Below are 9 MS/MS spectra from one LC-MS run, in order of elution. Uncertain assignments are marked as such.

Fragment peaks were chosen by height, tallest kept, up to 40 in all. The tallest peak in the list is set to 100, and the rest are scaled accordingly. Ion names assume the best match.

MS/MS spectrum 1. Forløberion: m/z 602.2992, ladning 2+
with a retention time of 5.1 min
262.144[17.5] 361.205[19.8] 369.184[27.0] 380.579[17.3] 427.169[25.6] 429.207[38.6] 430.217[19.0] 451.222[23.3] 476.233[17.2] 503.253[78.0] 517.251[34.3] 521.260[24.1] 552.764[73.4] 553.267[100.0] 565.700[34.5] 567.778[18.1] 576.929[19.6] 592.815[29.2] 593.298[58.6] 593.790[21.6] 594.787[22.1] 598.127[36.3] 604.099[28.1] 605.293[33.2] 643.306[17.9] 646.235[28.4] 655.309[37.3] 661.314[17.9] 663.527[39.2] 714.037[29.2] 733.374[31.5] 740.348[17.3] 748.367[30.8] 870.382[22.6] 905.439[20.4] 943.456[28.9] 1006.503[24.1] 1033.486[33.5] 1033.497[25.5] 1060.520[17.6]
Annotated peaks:
* 262.144 = y2
* 361.205 = y3
* 476.233 = y4
* 517.251 = y9²⁺
* 552.764 = y10²⁺
* 553.267 = y10²⁺ 13C
* 593.298 = p-H2O²⁺
* 593.790 = p-NH3²⁺
* 733.374 = y6
* 1033.486 = y9
Best hit: VAEGNKEDVDK (0.99)

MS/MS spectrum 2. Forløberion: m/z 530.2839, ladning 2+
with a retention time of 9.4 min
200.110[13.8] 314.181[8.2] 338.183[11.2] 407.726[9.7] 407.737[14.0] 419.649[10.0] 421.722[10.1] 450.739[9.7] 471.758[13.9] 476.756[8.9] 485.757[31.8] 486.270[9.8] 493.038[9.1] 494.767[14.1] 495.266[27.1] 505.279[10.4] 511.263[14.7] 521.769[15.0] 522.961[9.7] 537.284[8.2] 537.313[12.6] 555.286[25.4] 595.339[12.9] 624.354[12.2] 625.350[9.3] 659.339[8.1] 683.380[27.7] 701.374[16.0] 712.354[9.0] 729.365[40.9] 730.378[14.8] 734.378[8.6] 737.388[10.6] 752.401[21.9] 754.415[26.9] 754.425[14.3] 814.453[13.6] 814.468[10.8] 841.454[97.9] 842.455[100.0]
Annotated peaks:
* 338.183 = internal-SHI
* 421.722 = b8²⁺
* 476.756 = b9-H2O²⁺
* 485.757 = b9²⁺
* 494.767 = y9²⁺
* 505.279 = b5
* 521.769 = p-NH3²⁺
* 537.284 = y5-H2O
* 555.286 = y5
* 683.380 = y6
* 701.374 = a7
* 712.354 = b7-NH3
* 729.365 = b7
* 737.388 = y7-NH3
* 754.425 = y7
* 814.453 = a8
* 841.454 = y8
* 842.455 = b8
Best hit: AFSAKSHIQA (0.99)

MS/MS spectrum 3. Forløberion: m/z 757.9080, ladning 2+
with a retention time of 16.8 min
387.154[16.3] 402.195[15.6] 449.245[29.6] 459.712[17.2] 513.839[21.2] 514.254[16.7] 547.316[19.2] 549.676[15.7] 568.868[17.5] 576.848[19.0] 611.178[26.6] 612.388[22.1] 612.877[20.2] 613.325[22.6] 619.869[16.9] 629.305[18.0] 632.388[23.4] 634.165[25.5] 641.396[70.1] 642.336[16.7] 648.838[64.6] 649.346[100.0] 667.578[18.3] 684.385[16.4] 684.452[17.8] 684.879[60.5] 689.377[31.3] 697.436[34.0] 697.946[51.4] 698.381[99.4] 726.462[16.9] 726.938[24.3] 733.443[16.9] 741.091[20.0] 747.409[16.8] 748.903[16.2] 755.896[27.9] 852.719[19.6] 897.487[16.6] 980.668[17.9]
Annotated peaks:
* 613.325 = b11²⁺
* 648.838 = b12²⁺
* 649.346 = y12-NH3²⁺
* 689.377 = b13-H2O²⁺
* 698.381 = b13²⁺
* 748.903 = p-H2O²⁺
Best hit: VTEKVTHTITDAVT (0.60)

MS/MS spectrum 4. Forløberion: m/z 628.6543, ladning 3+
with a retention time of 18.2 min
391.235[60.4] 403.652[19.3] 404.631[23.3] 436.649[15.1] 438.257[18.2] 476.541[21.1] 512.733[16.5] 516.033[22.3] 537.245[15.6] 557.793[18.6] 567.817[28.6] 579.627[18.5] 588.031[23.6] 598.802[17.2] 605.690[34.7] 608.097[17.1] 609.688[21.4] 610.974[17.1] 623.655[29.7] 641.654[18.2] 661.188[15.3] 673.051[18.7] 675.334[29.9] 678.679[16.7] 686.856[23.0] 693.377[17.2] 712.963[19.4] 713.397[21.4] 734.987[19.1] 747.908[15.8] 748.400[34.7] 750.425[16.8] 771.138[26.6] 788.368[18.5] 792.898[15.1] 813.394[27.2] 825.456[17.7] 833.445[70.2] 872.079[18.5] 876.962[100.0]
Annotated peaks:
* 391.235 = y3
* 747.908 = y14²⁺
* 833.445 = y16²⁺
* 876.962 = y17²⁺
Best hit: MSGNSLPRGSSSGFKPFK (0.60)

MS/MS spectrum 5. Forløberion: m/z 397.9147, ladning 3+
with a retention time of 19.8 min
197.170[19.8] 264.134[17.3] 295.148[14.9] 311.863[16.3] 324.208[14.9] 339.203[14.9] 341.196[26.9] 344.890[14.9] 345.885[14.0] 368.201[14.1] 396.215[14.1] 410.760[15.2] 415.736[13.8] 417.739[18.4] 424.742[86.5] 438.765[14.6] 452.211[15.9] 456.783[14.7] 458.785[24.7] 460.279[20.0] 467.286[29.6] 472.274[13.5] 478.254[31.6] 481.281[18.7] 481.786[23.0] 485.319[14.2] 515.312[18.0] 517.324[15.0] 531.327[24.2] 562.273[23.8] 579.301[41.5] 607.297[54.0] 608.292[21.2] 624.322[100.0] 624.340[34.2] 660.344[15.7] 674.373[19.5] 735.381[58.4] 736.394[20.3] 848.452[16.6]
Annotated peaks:
* 295.148 = b5-H2O²⁺
* 341.196 = b3
* 368.201 = b6²⁺
* 415.736 = b7-H2O²⁺
* 424.742 = b7²⁺
* 472.274 = b8-H2O²⁺
* 478.254 = b4
* 481.281 = b8²⁺
* 579.301 = a5
* 607.297 = b5
* 735.381 = b6
Best hit: RPSHEKLLVL (0.99)

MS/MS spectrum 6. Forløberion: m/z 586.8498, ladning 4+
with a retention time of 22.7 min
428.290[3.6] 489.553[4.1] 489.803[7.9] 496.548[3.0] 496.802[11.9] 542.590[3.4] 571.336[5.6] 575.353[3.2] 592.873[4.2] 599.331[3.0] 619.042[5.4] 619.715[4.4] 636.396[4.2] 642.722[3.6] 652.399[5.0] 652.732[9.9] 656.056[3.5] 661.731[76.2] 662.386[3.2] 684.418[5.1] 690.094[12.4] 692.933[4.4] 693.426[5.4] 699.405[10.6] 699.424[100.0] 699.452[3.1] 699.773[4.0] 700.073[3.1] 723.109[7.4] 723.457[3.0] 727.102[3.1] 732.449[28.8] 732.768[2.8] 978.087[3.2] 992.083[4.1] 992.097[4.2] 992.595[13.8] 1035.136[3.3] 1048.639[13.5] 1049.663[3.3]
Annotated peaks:
* 428.290 = b8²⁺
* 592.873 = b11²⁺
* 619.042 = b17³⁺
* 636.396 = b12²⁺
* 661.731 = b18³⁺
* 684.418 = b13-NH3²⁺
* 692.933 = b13²⁺
* 699.424 = b19³⁺
* 732.449 = b20³⁺
* 992.083 = b18²⁺
* 1048.639 = b19²⁺
Best hit: VAAKKTKKSLESINSRLQLVM (0.90)

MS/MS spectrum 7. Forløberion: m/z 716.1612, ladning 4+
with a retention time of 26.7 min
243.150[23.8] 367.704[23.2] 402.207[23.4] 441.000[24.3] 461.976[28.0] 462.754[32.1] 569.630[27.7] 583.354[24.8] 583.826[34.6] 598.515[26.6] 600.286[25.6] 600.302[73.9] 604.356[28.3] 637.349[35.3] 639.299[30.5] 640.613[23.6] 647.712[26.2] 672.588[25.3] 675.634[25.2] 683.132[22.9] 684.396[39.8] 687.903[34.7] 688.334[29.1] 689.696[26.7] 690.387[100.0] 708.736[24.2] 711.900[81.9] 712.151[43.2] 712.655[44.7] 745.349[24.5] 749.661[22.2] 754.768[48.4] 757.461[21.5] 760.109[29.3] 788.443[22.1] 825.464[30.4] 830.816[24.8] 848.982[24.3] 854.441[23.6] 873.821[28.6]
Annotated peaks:
* 243.150 = b2
* 600.302 = b5
* 604.356 = y9²⁺
* 711.900 = p-NH3⁴⁺
* 712.151 = p-NH3⁴⁺ 13C
* 754.768 = y18³⁺
* 830.816 = y20³⁺
* 848.982 = y13²⁺
* 873.821 = y21³⁺
Best hit: NKELDPVQKLFVDKIREYKSKRQ (0.60)

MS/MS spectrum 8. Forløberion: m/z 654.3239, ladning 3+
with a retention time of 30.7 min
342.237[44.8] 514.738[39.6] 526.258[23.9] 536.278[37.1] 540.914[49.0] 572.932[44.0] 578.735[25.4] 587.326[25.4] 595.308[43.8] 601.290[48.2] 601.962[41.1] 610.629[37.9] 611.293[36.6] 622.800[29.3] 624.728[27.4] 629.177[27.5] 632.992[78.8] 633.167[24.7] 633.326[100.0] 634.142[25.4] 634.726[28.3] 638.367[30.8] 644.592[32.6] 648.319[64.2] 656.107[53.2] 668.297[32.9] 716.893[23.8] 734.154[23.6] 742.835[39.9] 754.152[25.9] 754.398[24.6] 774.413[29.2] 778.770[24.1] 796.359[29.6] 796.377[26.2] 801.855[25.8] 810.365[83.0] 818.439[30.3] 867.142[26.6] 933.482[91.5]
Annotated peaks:
* 342.237 = y3
* 514.738 = b8²⁺
* 648.319 = p-H2O³⁺
* 668.297 = b11²⁺
* 801.855 = b13-NH3²⁺
* 810.365 = b13²⁺
* 933.482 = y8
Best hit: [+42.0106]-M[+15.9949]HHQSVLHSGYFHPLL (0.60)

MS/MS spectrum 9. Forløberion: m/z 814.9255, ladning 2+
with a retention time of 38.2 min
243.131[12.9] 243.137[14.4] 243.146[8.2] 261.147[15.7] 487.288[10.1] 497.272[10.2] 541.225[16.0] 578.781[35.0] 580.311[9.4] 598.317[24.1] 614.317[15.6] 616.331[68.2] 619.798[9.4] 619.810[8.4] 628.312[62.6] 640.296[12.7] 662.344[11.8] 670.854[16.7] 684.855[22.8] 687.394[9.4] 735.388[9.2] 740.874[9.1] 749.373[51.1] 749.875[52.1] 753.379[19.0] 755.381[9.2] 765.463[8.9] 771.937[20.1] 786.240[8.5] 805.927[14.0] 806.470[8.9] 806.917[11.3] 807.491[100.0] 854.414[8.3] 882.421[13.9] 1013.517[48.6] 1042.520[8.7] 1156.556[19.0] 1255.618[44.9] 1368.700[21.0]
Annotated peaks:
* 243.131 = y2-H2O
* 261.147 = y2
* 497.272 = b5-H2O
* 541.225 = internal-PNDVD
* 578.781 = b11²⁺
* 598.317 = b6-H2O
* 616.331 = b6
* 619.798 = b12-NH3²⁺
* 628.312 = b12²⁺
* 640.296 = internal-PNDVDV
* 684.855 = b13²⁺
* 687.394 = y6
* 749.373 = b14²⁺
* 749.875 = b14²⁺ 13C
* 805.927 = p-H2O²⁺
* 1013.517 = y9
* 1156.556 = b11
* 1255.618 = b12
* 1368.700 = b13
Best hit: EKSGLTPNDVDVIEL (0.90)

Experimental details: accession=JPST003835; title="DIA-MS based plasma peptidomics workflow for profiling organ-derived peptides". Species: Mus musculus. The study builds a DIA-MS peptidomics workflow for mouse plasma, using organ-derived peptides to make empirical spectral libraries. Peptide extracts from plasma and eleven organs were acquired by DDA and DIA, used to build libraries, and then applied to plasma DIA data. Sample conditions: material: liver; extract: endogenous peptide extract. Measurement was carried out with no protease digestion. Measured on timsTOF HT.